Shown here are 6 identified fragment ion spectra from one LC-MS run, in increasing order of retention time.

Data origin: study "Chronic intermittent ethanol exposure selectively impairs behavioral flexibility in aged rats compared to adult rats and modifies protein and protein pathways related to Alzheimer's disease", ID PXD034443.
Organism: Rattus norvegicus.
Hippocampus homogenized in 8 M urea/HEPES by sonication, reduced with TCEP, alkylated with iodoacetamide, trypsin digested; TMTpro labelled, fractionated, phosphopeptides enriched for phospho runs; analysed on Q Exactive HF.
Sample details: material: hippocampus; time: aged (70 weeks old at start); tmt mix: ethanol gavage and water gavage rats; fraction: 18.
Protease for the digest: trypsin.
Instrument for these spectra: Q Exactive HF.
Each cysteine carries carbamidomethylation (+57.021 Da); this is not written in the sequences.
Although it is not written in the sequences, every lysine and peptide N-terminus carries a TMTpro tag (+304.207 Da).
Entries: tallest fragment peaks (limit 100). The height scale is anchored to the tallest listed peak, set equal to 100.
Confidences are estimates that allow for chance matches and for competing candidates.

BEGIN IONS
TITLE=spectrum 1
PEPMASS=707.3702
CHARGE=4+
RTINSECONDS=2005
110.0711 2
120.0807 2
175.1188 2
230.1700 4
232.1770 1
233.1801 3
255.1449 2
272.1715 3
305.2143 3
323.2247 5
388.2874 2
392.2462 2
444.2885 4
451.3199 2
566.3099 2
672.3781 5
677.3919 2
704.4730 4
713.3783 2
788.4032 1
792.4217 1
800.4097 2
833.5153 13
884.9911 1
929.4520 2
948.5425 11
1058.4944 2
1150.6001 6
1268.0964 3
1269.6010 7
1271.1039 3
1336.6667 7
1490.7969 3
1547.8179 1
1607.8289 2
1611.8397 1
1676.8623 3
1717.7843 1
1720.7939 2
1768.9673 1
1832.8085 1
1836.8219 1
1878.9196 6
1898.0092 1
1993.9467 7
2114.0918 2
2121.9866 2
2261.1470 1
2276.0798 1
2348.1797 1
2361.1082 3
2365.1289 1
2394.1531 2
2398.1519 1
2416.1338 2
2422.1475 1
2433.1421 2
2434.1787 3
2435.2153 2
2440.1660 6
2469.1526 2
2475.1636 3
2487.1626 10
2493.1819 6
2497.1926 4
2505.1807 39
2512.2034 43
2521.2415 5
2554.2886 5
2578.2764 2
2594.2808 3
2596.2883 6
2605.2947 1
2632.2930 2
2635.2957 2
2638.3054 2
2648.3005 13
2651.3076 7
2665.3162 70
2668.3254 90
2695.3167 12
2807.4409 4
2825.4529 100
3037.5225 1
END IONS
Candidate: SSSFSEEKGESDDEKPR
How sure: confident, 99%
Alternatives: none close
Mass error: +0.6 ppm
Share of listed intensity explained: 16%
Stretches of unproven order: S11-D12
Peaks accounted for: 120.08 -> imm. F, 175.12 -> y1, 255.14 -> y2-NH3, 272.17 -> y2, 305.21 -> tag ion, 392.25 -> b1, 566.31 -> b3, 704.47 -> y3, 713.38 -> b4, 800.41 -> b5, 833.52 -> y4, 884.99 -> y10^2+, 929.45 -> b6, 948.54 -> y5, 1058.49 -> b7, 1150.60 -> y7, 1336.67 -> y9, 1490.80 -> b8, 1547.82 -> b9, 1676.86 -> b10, 1768.97 -> y10, 1878.92 -> b12, 1898.01 -> y11, 1993.95 -> b13, 2114.09 -> y13, 2261.15 -> y14, 2348.18 -> y15, 2435.22 -> y16, 2635.30 -> b16-NH3

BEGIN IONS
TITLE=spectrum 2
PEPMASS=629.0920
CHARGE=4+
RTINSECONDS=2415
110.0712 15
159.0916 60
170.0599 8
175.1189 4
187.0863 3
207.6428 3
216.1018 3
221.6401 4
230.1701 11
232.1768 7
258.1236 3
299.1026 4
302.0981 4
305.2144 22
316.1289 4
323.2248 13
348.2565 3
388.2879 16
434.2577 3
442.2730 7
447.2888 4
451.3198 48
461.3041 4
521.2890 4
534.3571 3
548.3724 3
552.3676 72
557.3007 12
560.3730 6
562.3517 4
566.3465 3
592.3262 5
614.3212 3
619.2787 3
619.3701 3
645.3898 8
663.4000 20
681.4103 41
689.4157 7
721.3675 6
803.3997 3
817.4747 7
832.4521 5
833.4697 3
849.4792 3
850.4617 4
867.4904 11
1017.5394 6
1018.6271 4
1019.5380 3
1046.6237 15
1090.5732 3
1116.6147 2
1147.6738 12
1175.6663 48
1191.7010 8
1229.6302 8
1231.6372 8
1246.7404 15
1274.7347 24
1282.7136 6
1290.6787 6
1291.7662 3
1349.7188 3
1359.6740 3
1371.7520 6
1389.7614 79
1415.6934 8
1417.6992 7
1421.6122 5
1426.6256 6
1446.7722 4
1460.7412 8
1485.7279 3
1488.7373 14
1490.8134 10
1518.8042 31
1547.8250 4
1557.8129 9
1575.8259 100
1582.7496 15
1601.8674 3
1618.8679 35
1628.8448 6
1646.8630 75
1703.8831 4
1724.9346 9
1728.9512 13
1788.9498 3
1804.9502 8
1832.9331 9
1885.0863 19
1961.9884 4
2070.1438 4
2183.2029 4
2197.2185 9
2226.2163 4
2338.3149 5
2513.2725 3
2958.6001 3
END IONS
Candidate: HDGKEVDEGAWETK
How sure: confident, 99%
Alternatives: none close
Mass error: +0.4 ppm
Share of listed intensity explained: 70%
Stretches of unproven order: none
Peaks accounted for: 110.07 -> imm. H, 159.09 -> imm. W, 221.64 -> b1^2+, 258.12 -> int(AW), 302.10 -> int(DEG), 305.21 -> tag ion, 316.13 -> int(WE), 442.27 -> b1, 451.32 -> y1, 534.36 -> y2-H2O, 552.37 -> y2, 557.30 -> b2, 562.35 -> int(KE), 614.32 -> b3, 619.37 -> int(GKE), 663.40 -> y3-H2O, 681.41 -> y3, 849.48 -> y4-H2O, 850.46 -> y4-NH3, 867.49 -> y4, 1018.63 -> a4, 1046.62 -> b4, 1147.67 -> a5, 1175.67 -> b5, 1246.74 -> a6, 1274.73 -> b6, 1371.75 -> b7-H2O, 1389.76 -> b7, 1490.81 -> a8, 1518.80 -> b8, 1547.83 -> a9, 1557.81 -> b9-H2O, 1575.83 -> b9, 1618.87 -> a10, 1628.84 -> b10-H2O, 1646.86 -> b10, 1804.95 -> a11, 1832.93 -> b11, 1961.99 -> b12

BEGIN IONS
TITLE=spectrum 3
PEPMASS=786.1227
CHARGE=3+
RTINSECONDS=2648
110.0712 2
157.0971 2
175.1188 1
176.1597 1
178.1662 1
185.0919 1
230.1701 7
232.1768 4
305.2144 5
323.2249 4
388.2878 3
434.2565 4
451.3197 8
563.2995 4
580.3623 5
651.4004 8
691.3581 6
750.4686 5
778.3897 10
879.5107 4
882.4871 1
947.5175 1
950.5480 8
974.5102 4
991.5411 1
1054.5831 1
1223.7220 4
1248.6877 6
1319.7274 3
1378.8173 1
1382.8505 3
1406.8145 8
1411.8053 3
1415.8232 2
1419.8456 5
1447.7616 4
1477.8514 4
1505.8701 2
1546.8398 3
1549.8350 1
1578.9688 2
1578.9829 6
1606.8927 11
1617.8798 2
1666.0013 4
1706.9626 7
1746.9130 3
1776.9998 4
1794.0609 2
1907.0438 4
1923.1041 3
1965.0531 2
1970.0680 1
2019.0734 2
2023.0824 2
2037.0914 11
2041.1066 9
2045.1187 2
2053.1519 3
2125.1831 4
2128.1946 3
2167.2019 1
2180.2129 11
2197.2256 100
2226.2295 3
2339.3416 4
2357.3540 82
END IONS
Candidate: EEQSPVKAEVAEK
How sure: confident, 99%
Alternatives: none close
Mass error: -0.2 ppm
Share of listed intensity explained: 26%
Stretches of unproven order: P5-V6
Peaks accounted for: 305.21 -> tag ion, 434.26 -> b1, 451.32 -> y1, 563.30 -> b2, 580.36 -> y2, 651.40 -> y3, 691.36 -> b3, 750.47 -> y4, 778.39 -> b4, 879.51 -> y5, 950.55 -> y6, 974.51 -> b6, 1378.82 -> a7, 1382.85 -> y7, 1406.81 -> b7, 1477.85 -> b8, 1578.97 -> y9, 1606.89 -> b9, 1666.00 -> y10, 1777.00 -> b11, 1794.06 -> y11, 1923.10 -> y12

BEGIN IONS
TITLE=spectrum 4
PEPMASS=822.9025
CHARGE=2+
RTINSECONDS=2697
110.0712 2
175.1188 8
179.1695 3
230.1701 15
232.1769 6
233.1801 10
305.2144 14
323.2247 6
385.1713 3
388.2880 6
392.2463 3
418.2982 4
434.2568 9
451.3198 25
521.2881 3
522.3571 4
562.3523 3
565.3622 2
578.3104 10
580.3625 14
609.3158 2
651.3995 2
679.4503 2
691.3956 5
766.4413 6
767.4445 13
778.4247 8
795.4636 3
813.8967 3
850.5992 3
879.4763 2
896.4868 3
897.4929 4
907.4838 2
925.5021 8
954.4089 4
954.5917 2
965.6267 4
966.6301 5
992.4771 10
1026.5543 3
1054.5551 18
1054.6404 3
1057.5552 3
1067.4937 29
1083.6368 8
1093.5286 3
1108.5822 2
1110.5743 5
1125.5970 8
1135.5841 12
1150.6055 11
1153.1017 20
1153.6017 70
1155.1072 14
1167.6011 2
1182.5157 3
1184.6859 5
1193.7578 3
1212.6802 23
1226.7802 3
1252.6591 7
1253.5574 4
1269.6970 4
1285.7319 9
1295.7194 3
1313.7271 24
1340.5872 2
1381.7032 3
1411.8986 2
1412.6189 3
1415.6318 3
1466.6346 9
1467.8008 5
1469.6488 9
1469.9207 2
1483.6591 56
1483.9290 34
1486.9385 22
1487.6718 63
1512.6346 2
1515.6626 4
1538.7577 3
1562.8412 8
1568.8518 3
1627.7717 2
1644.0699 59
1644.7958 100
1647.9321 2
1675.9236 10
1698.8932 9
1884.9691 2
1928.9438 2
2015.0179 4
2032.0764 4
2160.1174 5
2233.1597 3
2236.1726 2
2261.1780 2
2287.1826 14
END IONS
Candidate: SADLSFCQQER
How sure: probable, 90%
Alternatives: none close
Mass error: +0.4 ppm
Share of listed intensity explained: 20%
Stretches of unproven order: C7-E10
Peaks accounted for: 175.12 -> y1, 305.21 -> tag ion, 392.25 -> b1, 578.31 -> b3, 691.40 -> b4, 778.42 -> b5, 813.90 -> precursor-H2O^2+, 907.48 -> b6-H2O, 925.50 -> b6, 954.41 -> y7, 1067.49 -> y8, 1182.52 -> y9, 1253.56 -> y10, 1644.80 -> precursor

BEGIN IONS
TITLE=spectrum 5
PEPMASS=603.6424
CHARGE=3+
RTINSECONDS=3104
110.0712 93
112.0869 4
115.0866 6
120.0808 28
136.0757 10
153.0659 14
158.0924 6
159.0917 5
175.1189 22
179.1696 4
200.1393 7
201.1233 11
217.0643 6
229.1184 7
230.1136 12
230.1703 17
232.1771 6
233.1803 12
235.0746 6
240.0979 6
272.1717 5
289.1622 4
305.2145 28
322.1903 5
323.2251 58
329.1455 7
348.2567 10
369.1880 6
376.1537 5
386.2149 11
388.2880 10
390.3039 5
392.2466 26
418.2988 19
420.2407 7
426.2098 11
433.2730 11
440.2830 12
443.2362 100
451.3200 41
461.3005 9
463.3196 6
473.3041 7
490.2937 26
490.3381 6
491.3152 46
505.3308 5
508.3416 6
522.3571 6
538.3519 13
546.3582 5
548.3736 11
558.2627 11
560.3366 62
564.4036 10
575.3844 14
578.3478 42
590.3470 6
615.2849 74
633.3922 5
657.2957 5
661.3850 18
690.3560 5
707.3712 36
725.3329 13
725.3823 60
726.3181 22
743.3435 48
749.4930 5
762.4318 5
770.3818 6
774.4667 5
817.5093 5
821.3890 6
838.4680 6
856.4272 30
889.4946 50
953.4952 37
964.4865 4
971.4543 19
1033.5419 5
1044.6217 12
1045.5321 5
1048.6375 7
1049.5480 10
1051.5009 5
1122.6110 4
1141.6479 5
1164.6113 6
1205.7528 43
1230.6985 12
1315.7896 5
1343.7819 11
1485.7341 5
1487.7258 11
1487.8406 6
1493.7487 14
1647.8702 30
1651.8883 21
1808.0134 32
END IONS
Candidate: SVSM[+15.9949]LDLQGDGPGGR
How sure: confident, 99%
Alternatives: none close
Mass error: -0.3 ppm
Share of listed intensity explained: 51%
Stretches of unproven order: none
Peaks accounted for: 112.09 -> imm. R-NH3, 158.09 -> y1-NH3, 175.12 -> y1, 201.12 -> int(LD-CO), 217.06 -> int(SM[+15.9949]-H2O), 229.12 -> int(LD), 235.07 -> int(SM[+15.9949]), 289.16 -> y3, 305.21 -> tag ion, 369.19 -> y4-NH3, 376.15 -> int(M[+15.9949]LD), 386.21 -> y4, 392.25 -> b1, 426.21 -> y5-NH3, 443.24 -> y5, 463.32 -> a2, 473.30 -> b2-H2O, 491.32 -> b2, 558.26 -> y6, 560.34 -> b3-H2O, 578.35 -> b3, 615.28 -> y7, 661.39 -> b4-CH4SO, 707.37 -> b4-H2O, 725.33 -> y8-H2O, 725.38 -> b4, 726.32 -> y8-NH3, 743.34 -> y8, 774.47 -> b5-CH4SO, 838.47 -> b5, 856.43 -> y9, 889.49 -> b6-CH4SO, 953.50 -> b6, 971.45 -> y10

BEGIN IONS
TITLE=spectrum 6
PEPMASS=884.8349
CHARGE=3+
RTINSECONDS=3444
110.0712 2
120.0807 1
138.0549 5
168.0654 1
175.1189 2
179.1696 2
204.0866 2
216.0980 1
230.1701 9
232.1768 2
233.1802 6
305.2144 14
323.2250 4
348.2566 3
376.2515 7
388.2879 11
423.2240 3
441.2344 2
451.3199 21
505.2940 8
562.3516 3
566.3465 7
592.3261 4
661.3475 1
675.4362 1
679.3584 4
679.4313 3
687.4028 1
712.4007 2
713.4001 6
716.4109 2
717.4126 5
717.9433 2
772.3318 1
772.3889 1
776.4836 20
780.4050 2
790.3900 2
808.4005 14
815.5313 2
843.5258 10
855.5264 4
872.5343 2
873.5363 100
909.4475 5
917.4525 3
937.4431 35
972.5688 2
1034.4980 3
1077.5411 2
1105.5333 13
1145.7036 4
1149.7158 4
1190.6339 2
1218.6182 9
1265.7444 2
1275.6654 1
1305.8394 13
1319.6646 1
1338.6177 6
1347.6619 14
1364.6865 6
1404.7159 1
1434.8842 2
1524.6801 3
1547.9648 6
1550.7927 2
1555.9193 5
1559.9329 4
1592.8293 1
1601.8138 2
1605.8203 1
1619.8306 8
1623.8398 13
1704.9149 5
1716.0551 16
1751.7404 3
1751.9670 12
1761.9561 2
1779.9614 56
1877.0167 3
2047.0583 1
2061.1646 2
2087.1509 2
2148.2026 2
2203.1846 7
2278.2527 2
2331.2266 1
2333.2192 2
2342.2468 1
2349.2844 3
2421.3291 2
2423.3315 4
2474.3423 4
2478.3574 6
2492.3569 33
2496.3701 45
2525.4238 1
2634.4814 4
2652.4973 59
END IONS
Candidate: AESSEEPALEKPPLDK
How sure: confident, 99%
Alternatives: none close
Mass error: -0.4 ppm
Share of listed intensity explained: 65%
Stretches of unproven order: none
Peaks accounted for: 305.21 -> tag ion, 348.26 -> a1, 376.25 -> b1, 423.22 -> int(PPLD), 451.32 -> y1, 505.29 -> b2, 562.35 -> int(EK), 566.35 -> y2, 592.33 -> b3, 661.35 -> b4-H2O, 675.44 -> int(LEK), 679.36 -> b4, 679.43 -> y3, 717.94 -> y7^2+, 776.48 -> y4, 780.41 -> a5, 790.39 -> b5-H2O, 808.40 -> b5, 843.53 -> int(PALEK), 855.53 -> y5-H2O, 873.54 -> y5, 909.45 -> a6, 937.44 -> b6, 1034.50 -> b7, 1077.54 -> a8, 1105.53 -> b8, 1218.62 -> b9, 1305.84 -> y6, 1319.66 -> a10, 1347.66 -> b10, 1434.88 -> y7, 1547.96 -> y8, 1716.06 -> y10, 1751.97 -> a11, 1761.96 -> b11-H2O, 1779.96 -> b11, 1877.02 -> b12, 2061.16 -> y13, 2087.15 -> b14, 2148.20 -> y14, 2652.50 -> precursor